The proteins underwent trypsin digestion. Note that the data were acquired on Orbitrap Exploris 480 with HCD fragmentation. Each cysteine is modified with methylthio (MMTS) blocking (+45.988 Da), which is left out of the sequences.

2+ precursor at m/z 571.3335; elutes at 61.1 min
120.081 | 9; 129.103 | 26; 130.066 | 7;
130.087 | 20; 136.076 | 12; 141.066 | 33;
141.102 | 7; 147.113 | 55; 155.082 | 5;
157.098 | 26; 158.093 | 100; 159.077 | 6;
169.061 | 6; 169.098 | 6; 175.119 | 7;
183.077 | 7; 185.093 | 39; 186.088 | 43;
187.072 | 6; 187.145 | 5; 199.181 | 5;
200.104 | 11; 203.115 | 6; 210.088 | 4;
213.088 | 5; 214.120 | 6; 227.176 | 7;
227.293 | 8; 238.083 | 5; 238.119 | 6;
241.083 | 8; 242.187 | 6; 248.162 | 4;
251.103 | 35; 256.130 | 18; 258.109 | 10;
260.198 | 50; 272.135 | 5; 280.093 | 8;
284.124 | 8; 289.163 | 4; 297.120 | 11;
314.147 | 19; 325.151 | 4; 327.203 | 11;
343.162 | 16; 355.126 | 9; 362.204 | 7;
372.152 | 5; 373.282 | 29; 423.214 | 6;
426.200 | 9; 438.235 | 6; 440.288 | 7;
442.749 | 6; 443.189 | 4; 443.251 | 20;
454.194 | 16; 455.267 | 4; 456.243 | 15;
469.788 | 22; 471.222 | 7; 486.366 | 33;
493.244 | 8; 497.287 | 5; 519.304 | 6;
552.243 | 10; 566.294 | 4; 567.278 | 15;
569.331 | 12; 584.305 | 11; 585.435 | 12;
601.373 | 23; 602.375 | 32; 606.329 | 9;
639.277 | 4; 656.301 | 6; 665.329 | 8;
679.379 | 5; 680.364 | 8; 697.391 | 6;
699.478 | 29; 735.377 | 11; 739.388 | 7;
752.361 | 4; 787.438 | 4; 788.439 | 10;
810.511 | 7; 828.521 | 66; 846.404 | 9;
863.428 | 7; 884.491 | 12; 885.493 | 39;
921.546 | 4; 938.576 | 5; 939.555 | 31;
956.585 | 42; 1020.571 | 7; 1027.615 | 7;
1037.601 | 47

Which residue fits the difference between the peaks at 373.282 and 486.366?
The gap equals 113.084 and corresponds to leucine or isoleucine (L/I), which has a residue mass of 113.084.

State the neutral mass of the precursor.
Neutral mass: 1140.652 Da; formula: (m/z − 1.00728) × 2.

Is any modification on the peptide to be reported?
The answer is no.

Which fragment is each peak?
129.10,y1-H2O
130.09,y1-NH3
147.11,y1
158.09,a2
169.06,b2-NH3
186.09,b2
199.18,internal LI-CO
200.10,internal AQ
214.12,internal NV
227.18,internal LI
242.19,y2-H2O
258.11,internal QE
260.20,y2
297.12,b3-NH3
314.15,b3
325.15,internal ENV-H2O
327.20,internal NVL
343.16,internal ENV
372.15,internal QEN
373.28,y3
440.29,internal NVLI
443.19,b4
456.24,internal ENVL
469.79,y8-H2O^2
471.22,internal QENV
486.37,y4
585.44,y5
639.28,b6-NH3
656.30,b6
699.48,y6
752.36,b7-NH3
810.51,y7-H2O
828.52,y7
938.58,y8-H2O
939.56,y8-NH3
956.59,y8
1027.62,y9

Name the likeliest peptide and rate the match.
NAQENVLILK (99%)